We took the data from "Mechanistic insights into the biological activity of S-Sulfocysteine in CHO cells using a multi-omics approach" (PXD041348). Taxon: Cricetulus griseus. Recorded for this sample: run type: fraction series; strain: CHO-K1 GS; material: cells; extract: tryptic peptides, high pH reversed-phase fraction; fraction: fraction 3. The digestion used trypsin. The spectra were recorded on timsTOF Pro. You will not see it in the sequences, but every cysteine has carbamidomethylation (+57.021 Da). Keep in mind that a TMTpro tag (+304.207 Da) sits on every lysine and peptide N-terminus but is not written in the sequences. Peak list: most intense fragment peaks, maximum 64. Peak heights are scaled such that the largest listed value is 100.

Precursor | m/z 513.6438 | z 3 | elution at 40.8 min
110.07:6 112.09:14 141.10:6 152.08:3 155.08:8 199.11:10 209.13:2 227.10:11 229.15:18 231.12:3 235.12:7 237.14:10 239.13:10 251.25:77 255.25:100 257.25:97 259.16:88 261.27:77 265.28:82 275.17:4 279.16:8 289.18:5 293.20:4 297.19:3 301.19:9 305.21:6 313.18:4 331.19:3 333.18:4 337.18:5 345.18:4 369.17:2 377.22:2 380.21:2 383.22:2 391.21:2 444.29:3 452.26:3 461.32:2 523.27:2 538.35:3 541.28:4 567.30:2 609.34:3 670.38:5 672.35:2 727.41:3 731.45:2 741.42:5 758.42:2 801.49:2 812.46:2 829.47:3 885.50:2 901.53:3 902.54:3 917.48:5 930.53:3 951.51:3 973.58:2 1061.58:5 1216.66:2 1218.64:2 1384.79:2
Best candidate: RPEAATASK
Assignment confidence: probable, 90%
Other candidates: -
Chemical formula: C54[13C]14H117N15[15N]4O20 | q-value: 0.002 | Measured neutral mass: 1537.910 Da | Order not shown by the fragments: P2-A5, S8-K9
Ion assignments:
* 538.35 = y2
* 461.32 = b1
* 829.47 = b5
* 930.53 = b6
* 1061.58 = y8-17
* 670.38 = b3-17
* 741.42 = b4-17
* 812.46 = b5-17
* 801.49 = a5
* 902.54 = a6
* 112.09 = immonium R-17
* 305.21 = intact tag